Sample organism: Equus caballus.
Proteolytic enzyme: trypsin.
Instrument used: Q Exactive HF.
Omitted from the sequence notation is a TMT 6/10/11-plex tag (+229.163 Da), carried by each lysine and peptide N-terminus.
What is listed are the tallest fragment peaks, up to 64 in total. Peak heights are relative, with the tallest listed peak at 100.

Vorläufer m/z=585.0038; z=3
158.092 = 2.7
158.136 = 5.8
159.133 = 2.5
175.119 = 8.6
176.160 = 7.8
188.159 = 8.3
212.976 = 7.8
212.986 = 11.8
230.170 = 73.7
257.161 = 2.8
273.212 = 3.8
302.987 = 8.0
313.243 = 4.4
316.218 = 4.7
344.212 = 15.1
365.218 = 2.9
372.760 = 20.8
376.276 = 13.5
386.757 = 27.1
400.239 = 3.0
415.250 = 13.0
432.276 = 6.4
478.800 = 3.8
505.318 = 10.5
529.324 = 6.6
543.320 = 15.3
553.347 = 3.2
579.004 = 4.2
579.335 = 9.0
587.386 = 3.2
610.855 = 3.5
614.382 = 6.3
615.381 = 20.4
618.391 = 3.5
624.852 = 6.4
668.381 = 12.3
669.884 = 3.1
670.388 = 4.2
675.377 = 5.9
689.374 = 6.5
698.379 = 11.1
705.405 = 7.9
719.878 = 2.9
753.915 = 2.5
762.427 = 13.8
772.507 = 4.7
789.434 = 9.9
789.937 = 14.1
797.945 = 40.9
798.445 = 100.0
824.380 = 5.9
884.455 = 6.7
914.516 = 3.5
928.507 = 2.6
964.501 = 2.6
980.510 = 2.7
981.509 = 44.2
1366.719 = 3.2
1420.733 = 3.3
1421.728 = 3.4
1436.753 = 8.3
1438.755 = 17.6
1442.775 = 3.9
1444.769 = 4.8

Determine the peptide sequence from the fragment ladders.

Precursor: m/z 585.0038; charge: 3+; neutral mass: 1751.990 Da.

y-ion ladder, read starting at the C-terminus, from H2O plus a proton (19.018):
y1 376.276: +357.258 = K(+229.16)
y2 505.318: +129.042 = E
y3 668.381: +163.063 = Y
y5 884.455: +216.074 = perhaps C + L/I, or D + T, or E + S (order unknown)
y6 981.509: +97.054 = P
Step from the last y ion to MH+: 771.49 = a gap (residues unknown)

Reading the b ions from the N-terminus, with a proton (1.007) as the start:
b1 344.212: +343.205 = N with the terminal +229.16
b2 415.250: +71.038 = A
b3 772.507: +357.257 = K(+229.16)

Putting the steps together: NAKP[216.074]YEK. This is not a full sequence.

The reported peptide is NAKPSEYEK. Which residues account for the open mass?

Gap 216.074 -> SE (216.075)
The whole peptide comes to 1752.003 Da, against 1751.990 measured.

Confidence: confident, 99%
Labelled peaks: intact tag 230.170, a1 316.218, b1 344.212, y1 376.276, b3^2 386.757, b2 415.250, b5^2 478.800, y2 505.318, b6^2 543.320, prec-18^3 579.004, prec-17^3 579.335, b7^2 624.852, y3 668.381, y7^2 669.884, y7^2 isotope 670.388, b8^2 689.374, y8^2 705.405, b3 772.507, y5 884.455, y6 981.509